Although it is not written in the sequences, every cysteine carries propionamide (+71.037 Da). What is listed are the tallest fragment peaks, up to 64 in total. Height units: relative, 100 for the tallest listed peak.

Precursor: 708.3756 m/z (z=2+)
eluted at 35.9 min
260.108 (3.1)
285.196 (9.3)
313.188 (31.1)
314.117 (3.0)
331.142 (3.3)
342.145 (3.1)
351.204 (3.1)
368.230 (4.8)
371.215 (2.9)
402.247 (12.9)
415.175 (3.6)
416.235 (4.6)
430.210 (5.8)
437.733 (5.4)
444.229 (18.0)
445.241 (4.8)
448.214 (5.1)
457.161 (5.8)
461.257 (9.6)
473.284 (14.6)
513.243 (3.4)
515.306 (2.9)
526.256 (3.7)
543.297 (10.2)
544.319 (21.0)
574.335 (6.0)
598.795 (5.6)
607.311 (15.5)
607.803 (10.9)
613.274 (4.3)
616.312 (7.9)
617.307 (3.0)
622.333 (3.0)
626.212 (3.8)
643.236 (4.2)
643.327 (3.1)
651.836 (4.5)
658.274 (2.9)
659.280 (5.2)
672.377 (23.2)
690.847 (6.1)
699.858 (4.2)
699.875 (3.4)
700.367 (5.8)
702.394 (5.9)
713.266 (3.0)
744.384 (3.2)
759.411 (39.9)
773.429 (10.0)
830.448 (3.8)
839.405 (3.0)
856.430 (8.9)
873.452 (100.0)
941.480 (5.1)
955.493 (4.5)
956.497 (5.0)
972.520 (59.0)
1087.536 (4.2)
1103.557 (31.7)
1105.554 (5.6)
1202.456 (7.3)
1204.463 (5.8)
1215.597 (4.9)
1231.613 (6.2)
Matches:
1) IAQMVNSQAANIR - 0.99
Modifications: none; Molecular formula: C58H102N20O19S; Theoretical neutral mass: 1414.7351 Da; Mass error: +1.1 ppm; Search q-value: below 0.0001; Precursor neutral mass: 1414.737 Da; Termini: one end was not made by the enzyme
Explained peaks:
- y8, 873.452
- y9, 972.520
- y7, 759.411
- y10, 1103.557
- b3, 313.188
- y6, 672.377
- y5, 544.319
- b4, 444.229
- y11-H2O++, 607.311
- y4, 473.284
- y3, 402.247
- y11-NH3++, 607.803
- b5, 543.297
- a3, 285.196
- y8-NH3, 856.430
- y11++, 616.312
- y11, 1231.613
- internal AQMV, 430.210
- y9-NH3 M+1, 956.497
- a4, 416.235
- y9-NH3, 955.493
- y12++, 651.836
- p-NH3++, 699.858
- internal AQM, 331.142
- b7, 744.384
- y12-NH3++, 643.327
- internal QM, 260.108

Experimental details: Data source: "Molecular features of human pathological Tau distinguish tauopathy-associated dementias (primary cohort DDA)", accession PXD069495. This sample is of Homo sapiens origin. The sample: material: cerebral cortex; clinical group: chronic traumatic encephalopathy; extract: sarkosyl-insoluble fraction. Peptides were produced with trypsin as the protease. Source instrument: timsTOF Pro.